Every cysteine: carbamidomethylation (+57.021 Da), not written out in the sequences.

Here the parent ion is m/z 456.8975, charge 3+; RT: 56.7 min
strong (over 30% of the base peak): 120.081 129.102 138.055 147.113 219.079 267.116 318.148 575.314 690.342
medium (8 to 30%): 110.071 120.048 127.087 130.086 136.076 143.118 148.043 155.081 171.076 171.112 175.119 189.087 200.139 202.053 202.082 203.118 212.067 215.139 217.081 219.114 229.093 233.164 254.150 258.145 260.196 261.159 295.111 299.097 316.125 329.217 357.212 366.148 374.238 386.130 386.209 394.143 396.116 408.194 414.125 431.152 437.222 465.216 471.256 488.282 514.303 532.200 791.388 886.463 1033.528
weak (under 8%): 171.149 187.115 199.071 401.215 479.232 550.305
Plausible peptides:
1. VAM[Oxidation]FLTDSNNIK	99%
PTMs: oxidation on M3
Elemental formula: C59H97N15O20S
Error: -3.5 ppm
Source protein: Lysine--tRNA ligase (KARS1, Q15046)
Location: 554-565
Organism: Homo sapiens
Neutral mass: 1367.671 Da
Interpreted peaks: y1+ = 147.113, y2+ = 260.196, y3+ = 374.238, y4+ = 488.282, y5+ = 575.314, y6+ = 690.342, y7+ = 791.388, b2+ = 171.112, b3+ = 318.148, b4+ = 465.216, y1-H2O+ = 129.102, y1-NH3+ = 130.086, y3-NH3+ = 357.212, y4-NH3+ = 471.256, y8-H2O+ = 886.463, y9-H2O+ = 1033.528, b3-CH4SO+ = 254.150, b4-CH4SO+ = 401.215, b5-CH4SO+ = 514.303, a2+ = 143.118, a4+ = 437.222, int. TD-CO = 189.087, int. TD-H2O = 199.071, int. SN = 202.082, int. LT = 215.139, int. TD = 217.081, int. AM[Oxidation] = 219.079, int. NN = 229.093, int. FL-CO = 233.164, int. FL = 261.159, int. M[Oxidation]F-CO = 267.116, int. M[Oxidation]F = 295.111, int. SNN = 316.125, int. AM[Oxidation]F = 366.148, int. M[Oxidation]FL = 408.194, int. DSNN = 431.152, int. AM[Oxidation]FL = 479.232, F immonium = 120.081

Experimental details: Derived from Homo sapiens. The sample: material: T lymphocyte nuclei; extract: TiO2 phosphopeptide enrichment; silac mix: resting vs IL-2 stimulated 5 min. The digest was prepared with trypsin. The fragments were produced by HCD.